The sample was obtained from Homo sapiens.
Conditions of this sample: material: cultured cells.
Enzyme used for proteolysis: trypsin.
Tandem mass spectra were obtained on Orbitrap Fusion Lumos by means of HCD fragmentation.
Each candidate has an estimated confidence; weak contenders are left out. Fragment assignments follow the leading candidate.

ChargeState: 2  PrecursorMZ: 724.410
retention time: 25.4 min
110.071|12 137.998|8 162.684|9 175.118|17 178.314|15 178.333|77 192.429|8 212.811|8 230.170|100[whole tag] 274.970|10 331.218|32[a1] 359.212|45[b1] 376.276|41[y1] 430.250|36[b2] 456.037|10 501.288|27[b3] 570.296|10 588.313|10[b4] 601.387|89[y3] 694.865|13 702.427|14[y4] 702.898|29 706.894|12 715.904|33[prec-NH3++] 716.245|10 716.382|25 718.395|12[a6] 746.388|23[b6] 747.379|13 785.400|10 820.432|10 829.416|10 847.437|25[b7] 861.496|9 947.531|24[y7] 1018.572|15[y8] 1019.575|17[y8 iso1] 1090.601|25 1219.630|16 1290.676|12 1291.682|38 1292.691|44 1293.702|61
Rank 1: [TMT6plex]-EAASGTTPQK[TMT6plex]
Confidence: 99%
Modified residues: a TMT 6/10/11-plex tag on the N-terminus and a TMT 6/10/11-plex tag on K10 | Theoretical neutral mass: 1446.8084 Da | Intensity explained: 51% | Cleavages seen: 7 of 9 | Protein match: Treacle protein (TCOF1, Q13428) | Protein positions: 1264-1273 | Taxon: Homo sapiens | Observed mass: 1446.805 Da | Order not fixed by the main ion series: G5-T6, P8-Q9